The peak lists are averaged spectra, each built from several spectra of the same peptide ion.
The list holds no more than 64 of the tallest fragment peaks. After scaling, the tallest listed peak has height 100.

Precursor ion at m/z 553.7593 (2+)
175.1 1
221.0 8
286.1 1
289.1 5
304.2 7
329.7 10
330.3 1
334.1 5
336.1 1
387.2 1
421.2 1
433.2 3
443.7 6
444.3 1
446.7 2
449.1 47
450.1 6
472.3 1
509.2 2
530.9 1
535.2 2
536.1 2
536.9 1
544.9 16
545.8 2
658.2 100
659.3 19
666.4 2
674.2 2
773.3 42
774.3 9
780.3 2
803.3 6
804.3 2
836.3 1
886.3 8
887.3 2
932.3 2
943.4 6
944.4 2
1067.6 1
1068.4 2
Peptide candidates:
* YGLDPQEER, 99%
Monoisotopic mass: 1105.5040 Da
Cleavages seen: 7 of 8
Protein: Uncharacterized oxidoreductase YdgJ (ydgJ, P77376)
Organism: Escherichia coli
Ion assignments: 658.2 (y_5); 449.1 (b_4); 773.3 (y_6); 659.3 (y_5 isotope); 544.9 (precursor-H2O++); 329.7 (y_5++); 774.3 (y_6 isotope); 221.0 (b_2); 886.3 (y_7); 304.2 (y_2); 450.1 (b_4 isotope); 943.4 (y_8); 443.7 (y_7++); 803.3 (b_7); 334.1 (b_3); 433.2 (y_3); 932.3 (b_8); 887.3 (y_7 isotope); 674.2 (b_6); 944.4 (y_8 isotope); 804.3 (b_7 isotope)

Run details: Organism(s): Escherichia coli. Precursors were fragmented using CID. Expect fragment mass errors of up to 0.5 m/z.